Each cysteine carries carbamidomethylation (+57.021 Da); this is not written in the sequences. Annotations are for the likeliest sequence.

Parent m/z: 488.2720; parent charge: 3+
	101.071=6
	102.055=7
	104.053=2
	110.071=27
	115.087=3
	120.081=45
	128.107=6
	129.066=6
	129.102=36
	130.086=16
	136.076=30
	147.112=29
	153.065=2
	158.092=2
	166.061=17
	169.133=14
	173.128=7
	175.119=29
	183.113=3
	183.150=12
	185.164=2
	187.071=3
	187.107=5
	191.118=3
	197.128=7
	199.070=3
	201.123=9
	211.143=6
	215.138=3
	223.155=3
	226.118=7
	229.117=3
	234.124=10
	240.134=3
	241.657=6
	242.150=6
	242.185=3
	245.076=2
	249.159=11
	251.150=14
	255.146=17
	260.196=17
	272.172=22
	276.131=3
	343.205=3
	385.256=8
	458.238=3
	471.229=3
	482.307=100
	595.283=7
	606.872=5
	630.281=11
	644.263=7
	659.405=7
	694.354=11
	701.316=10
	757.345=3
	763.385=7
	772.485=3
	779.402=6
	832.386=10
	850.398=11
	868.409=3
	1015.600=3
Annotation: 175.119 (y1 +R), 272.172 (y2 +P), 385.256 (y3 +L), 482.307 (y4 +P), 241.657 (y4++), 242.150 (b2 +LQ), 595.283 (b5 +THD), 694.354 (b6 +V), 868.409 (b8 +SS), 158.092 (y1-NH3), 255.146 (y2-NH3), 850.398 (b8-H2O), 101.071 (imm(Q)), 110.071 (imm(H))
Sequence: LQTHDVSSLPLPR
Confidence: almost certain, 99%
Could also be: none
PTMs: none | Calculated monoisotopic mass: 1461.7940 Da | Error: +0.1 ppm | Explained intensity: 37% | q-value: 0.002 | Source protein: Regulating synaptic membrane exocytosis protein 2 (Rims2, Q9EQZ7) | Protein's organism: Mus musculus | Neutral mass: 1461.794 Da

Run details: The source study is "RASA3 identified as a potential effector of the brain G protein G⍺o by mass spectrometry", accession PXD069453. This one is from Mus musculus. Recorded for this sample: material: whole brain lysate immunoprecipitate; treatment: anti-Gαo IP, GTPγS; dose: 100 µM nucleotide; extract: gel plug in-gel tryptic digest. The protein sample was treated with trypsin for digestion. Instrument used: Q Exactive Plus.